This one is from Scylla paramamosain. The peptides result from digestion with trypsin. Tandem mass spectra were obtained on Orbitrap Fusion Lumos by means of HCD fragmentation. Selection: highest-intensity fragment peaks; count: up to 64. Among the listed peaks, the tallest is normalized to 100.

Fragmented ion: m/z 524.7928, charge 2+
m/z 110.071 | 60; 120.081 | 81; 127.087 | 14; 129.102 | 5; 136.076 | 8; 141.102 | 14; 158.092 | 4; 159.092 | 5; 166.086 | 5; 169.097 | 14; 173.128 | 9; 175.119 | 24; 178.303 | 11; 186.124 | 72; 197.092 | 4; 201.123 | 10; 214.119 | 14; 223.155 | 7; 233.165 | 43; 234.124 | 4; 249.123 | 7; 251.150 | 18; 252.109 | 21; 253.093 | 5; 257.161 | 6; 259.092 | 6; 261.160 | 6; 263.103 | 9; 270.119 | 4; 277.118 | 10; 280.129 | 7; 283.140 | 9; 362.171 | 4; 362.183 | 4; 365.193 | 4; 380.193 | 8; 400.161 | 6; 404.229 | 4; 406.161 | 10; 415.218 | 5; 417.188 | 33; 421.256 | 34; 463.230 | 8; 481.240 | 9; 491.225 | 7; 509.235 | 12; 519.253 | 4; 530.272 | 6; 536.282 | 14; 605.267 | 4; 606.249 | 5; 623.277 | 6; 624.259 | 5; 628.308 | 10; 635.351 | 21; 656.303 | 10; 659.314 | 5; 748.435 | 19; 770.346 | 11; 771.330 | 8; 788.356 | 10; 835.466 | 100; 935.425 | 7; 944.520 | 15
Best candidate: NVSLVDFVR
Assignment confidence: 0.99
Mods: none
Chemical formula: C47H77N13O14
Monoisotopic mass: 1047.5713 Da
Precursor mass error: -0.2 ppm
Explained intensity: 48%
Precursor neutral mass: 1047.571 Da
Cleavage: one end was not made by the enzyme
Peak assignments: Imm-F 120.08, y1-NH3 158.09, int(SL-CO) 173.13, y1 175.12, a2 186.12, b2-NH3 197.09, int(SL) 201.12, b2 214.12, y2-NH3 257.16, int(DF) 263.10, b3-H2O 283.14, int(VDF) 362.17, y3-NH3 404.23, int(SLVD) 415.22, y3 421.26, y4-NH3 519.25, y4 536.28, y5 635.35, y6 748.44, y7 835.47